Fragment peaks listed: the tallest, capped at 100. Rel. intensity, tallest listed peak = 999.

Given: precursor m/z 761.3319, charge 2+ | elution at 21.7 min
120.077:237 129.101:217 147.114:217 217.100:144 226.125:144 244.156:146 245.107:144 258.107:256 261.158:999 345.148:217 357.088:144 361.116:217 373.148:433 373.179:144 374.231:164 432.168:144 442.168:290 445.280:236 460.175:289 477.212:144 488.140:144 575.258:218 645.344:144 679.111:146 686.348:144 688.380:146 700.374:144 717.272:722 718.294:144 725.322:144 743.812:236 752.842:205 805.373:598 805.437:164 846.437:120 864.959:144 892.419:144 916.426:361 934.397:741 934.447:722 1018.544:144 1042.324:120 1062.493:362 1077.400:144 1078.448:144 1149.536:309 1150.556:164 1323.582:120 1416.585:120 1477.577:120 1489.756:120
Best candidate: [Gln->pyro-Glu]-QNFSQEC[Carbamidomethyl]EAAINK [99%]
Modified residues: cyclisation to pyroglutamate on the N-terminus and carbamidomethylation on C7
Formula: C63H96N18O24S
Monoisotopic mass: 1520.6566 Da
Bonds covered: 8 of 12
From protein: Ferritin-like protein (X801_05009, A0A1S8WX80)
Protein positions: 7-19
Organism: Opisthorchis viverrini
Precursor neutral mass: 1520.649 Da
Order not fixed by the main ion series: Q1-F3, E8-A9, A10-I11
Ions assigned:
261.158  y2
717.272  b6
934.447  y8
805.373  y7
373.148  b3
1062.493  y9
916.426  y8-H2O
1149.536  y10
442.168  b4-H2O
460.175  b4
445.280  y4
575.258  y10^2
129.101  y1-H2O
147.114  y1
361.116  internal-C[Carbamidomethyl]EA
477.212  internal-NFSQ
645.344  y6
1077.400  b9

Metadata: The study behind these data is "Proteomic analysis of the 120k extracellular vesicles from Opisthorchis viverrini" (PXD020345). Species sampled: Opisthorchis viverrini. Proteins were digested with trypsin. Which instrument? TripleTOF 6600.